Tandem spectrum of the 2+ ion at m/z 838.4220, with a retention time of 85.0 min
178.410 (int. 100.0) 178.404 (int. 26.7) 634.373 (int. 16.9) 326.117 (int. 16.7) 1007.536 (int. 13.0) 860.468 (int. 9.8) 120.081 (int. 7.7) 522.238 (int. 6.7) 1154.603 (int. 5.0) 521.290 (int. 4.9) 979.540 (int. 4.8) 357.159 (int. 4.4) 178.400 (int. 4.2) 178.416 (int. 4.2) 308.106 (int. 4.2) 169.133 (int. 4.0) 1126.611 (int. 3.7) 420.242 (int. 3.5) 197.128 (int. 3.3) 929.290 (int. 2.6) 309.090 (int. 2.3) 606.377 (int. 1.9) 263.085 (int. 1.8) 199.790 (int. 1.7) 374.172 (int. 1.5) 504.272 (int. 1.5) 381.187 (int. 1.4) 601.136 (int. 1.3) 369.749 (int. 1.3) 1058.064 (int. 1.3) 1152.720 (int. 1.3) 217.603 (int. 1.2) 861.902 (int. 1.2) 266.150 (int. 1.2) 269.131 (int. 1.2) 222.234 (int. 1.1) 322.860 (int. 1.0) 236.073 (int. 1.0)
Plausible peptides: {"(+304.21)-DTLPEFFPVC(+57.02)F": "near certain"}
Precursor mass error: +0.4 ppm; Intensity explained: 39%; Backbone bonds with an ion: 7 of 10; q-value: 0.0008; Taxon: Homo sapiens; Order not fixed by the main ion series: P4-E5, P8-V9, C10-F11
Peak assignments: 326.12 (y2), 522.24 (y4), 420.24 (b1), 521.29 (b2), 634.37 (b3), 860.47 (b5), 1007.54 (b6), 1154.60 (b7), 308.11 (y2-H2O), 606.38 (a3), 979.54 (a6), 1126.61 (a7), 357.16 (PVC(+57.02) internal), 374.17 (PEF internal), 120.08 (imm F)

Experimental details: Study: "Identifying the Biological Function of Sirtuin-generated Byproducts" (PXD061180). Taxon: Homo sapiens. The proteins were cleaved with trypsin. The spectra come from Orbitrap Fusion Lumos, and fragmentation was by HCD.